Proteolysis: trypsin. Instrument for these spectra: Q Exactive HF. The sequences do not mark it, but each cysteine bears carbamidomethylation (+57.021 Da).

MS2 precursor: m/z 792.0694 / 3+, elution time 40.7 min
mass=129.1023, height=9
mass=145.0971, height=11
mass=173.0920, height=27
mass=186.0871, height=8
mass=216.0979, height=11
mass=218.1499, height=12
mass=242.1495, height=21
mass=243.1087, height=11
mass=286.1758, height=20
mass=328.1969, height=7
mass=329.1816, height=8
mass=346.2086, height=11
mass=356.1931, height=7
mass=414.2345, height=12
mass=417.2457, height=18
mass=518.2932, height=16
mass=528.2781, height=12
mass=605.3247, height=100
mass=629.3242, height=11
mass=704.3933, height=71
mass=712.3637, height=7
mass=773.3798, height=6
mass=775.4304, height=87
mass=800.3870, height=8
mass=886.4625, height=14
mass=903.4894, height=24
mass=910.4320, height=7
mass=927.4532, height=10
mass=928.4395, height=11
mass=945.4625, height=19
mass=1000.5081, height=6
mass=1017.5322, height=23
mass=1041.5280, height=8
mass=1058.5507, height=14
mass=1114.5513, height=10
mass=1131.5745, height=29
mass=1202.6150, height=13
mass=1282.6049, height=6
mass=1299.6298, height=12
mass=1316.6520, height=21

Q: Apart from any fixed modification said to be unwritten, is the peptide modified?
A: None.

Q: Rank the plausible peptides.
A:
* TAIQNTTSQINANNQAVSTAQAK 0.99

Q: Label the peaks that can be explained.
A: 129.1023 y1-18; 145.0971 a2; 173.0920 b2; 186.0871 internal NA; 216.0979 internal NT; 218.1499 y2; 242.1495 internal IQ; 243.1087 internal QN; 286.1758 b3; 328.1969 y3-18; 329.1816 y3-17; 346.2086 y3; 356.1931 internal IQN; 414.2345 b4; 417.2457 y4; 518.2932 y5; 528.2781 b5; 605.3247 y6; 629.3242 b6; 704.3933 y7; 712.3637 b7-18; 775.4304 y8; 886.4625 y9-17; 903.4894 y9; 927.4532 b9-18; 928.4395 b9-17; 945.4625 b9; 1000.5081 y10-17; 1017.5322 y10; 1041.5280 b10-17; 1058.5507 b10; 1114.5513 y11-17; 1131.5745 y11; 1202.6150 y12; 1299.6298 y13-17; 1316.6520 y13

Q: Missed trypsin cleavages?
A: Missed sites: 0.